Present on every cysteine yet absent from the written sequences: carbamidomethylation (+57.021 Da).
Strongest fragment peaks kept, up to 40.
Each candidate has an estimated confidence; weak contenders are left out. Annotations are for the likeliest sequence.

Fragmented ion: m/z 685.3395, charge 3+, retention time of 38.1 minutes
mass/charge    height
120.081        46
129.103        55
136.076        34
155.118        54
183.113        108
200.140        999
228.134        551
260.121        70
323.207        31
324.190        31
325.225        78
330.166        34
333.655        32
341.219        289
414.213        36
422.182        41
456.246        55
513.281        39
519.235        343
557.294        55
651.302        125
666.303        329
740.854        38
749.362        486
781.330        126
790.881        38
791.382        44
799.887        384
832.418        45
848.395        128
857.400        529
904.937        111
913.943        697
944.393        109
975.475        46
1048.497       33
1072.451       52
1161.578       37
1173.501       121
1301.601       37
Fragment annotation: {"120.08": "immonium F", "136.08": "immonium Y", "200.14": "a2", "228.13": "b2", "260.12": "y4(2+)", "323.21": "b3-H2O", "324.19": "b3-NH3", "325.23": "internal-PVK", "330.17": "internal-LDT", "333.66": "y5(2+)", "341.22": "b3", "422.18": "y3", "456.25": "b4", "519.24": "y4", "557.29": "b5", "651.30": "y10(2+)", "666.30": "y5", "740.85": "y12-NH3(2+)", "749.36": "y12(2+)", "781.33": "y6", "790.88": "y13-H2O(2+)", "791.38": "y13-H2O(2+) isotope", "799.89": "y13(2+)", "848.40": "y14-H2O(2+)", "857.40": "y14(2+)", "904.94": "y15-H2O(2+)", "913.94": "y15(2+)", "944.39": "y7", "1072.45": "y8", "1173.50": "y9", "1301.60": "y10"}
Best match: NLLDTPVKTQYDFPSCR
How sure: 0.99
Mods: only the fixed ones; Molecular formula: C90H140N24O29S; Precursor mass error: +1.4 ppm; Explained intensity: 93%; Cleavages seen: 12 of 16; Residues the ladder does not order: N1-L2, P6-V7, S15-R17

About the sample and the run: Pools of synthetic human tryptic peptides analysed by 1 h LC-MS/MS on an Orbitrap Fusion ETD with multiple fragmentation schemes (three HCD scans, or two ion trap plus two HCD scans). The sample: run type: standard. Fragmentation type: HCD. Origin: chemical peptide synthesis.